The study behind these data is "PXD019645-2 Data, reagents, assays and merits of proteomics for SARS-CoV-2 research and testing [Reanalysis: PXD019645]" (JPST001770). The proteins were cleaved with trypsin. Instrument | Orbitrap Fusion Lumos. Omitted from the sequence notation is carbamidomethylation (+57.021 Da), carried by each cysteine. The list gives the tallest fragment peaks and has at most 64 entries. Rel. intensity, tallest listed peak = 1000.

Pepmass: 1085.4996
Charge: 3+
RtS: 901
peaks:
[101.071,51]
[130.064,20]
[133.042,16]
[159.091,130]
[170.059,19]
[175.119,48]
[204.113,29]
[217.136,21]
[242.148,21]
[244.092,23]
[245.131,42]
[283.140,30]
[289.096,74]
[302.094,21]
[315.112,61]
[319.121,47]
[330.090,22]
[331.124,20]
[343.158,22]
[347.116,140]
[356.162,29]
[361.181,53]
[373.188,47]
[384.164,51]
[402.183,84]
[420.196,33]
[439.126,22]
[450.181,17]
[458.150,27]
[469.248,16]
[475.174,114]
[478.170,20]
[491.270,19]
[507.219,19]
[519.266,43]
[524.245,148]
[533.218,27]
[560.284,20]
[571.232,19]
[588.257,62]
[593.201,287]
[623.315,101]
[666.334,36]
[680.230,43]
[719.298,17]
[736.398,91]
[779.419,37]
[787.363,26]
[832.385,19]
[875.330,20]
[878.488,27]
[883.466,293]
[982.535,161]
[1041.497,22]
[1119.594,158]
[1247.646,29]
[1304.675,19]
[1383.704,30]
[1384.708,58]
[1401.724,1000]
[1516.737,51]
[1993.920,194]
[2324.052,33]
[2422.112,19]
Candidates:
1. WCQLMLVDQSPGCYDPGQHVFLVYGER (confidence 0.99)
Modified residues: only the fixed ones | Theoretical neutral mass: 3253.4783 Da | Error: -0.4 ppm | Explained intensity: 89% | Bonds covered: 19 of 26 | Neutral mass: 3253.477 Da | Residues the ladder does not order: W1-C2, D8-S10, P11-Y14, G25-E26
Identified fragments:
1401.724,y12+
883.466,y7+
593.201,internal PGCYD
1993.920,y17+
982.535,y8+
1119.594,y9+
524.245,y4+
347.116,b2+
159.091,imm W
475.174,b3+
623.315,y5+
736.398,y6+
402.183,internal CQL
289.096,internal CQ
588.257,b4+
315.112,internal PGC
1384.708,y12-NH3+
361.181,y3+
101.071,imm Q
1516.737,y13+
175.119,y1+
373.188,internal QLM
319.121,a2+
519.266,internal PGQHV
245.131,internal LM
666.334,internal PGQHVF
420.196,internal PGQH
2324.052,y20+
283.140,internal PGQ
1383.704,y12-H2O+
1247.646,y10+
533.218,internal CQLM
458.150,b3-NH3+
244.092,internal DQ
343.158,internal VDQ
439.126,internal CYD
217.136,internal LM-CO
242.148,internal QL
331.124,internal DQS
571.232,b4-NH3+
507.219,y4-NH3+
832.385,b6+
1304.675,y11+
719.298,b5+
133.042,imm C(cam)